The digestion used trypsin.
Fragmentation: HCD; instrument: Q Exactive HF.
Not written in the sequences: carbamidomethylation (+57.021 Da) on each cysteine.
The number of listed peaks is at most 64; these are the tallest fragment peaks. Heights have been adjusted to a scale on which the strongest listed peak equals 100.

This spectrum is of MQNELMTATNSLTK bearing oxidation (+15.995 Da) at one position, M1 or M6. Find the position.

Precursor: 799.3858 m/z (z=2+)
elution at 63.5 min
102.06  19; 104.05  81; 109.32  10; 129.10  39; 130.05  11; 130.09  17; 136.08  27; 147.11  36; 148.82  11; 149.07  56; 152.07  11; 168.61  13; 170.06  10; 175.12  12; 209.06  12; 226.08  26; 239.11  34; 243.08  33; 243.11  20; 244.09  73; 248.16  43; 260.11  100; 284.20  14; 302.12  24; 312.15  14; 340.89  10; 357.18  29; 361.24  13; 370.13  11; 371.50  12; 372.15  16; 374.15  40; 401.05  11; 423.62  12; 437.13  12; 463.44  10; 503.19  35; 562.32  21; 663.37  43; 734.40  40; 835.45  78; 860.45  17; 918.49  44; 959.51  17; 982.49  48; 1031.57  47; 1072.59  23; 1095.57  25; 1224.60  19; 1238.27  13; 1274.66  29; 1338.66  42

A fit to b2 at 260.11, y9 at 982.49 and y12 at 1338.66 is obtained with M6 and not with M1. M6 carries the modification: MQNELM(ox)TATNSLTK.

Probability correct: 90%
Peak assignments: b2 260.11; imm M 104.05; y8 835.45; internal-NE 244.09; y9 982.49; y10-CH4SO 1031.57; y9-CH4SO 918.49; y2 248.16; y6 663.37; y12 1338.66; y7 734.40; b3 374.15; y1-H2O 129.10; y1 147.11; b4 503.19; b2-NH3 243.08; internal-NEL 357.18; y12-CH4SO 1274.66; internal-NE-H2O 226.08; y10 1095.57; y5 562.32; internal-QN 243.11; imm E 102.06; y1-NH3 130.09; internal-QNE 372.15; y3 361.24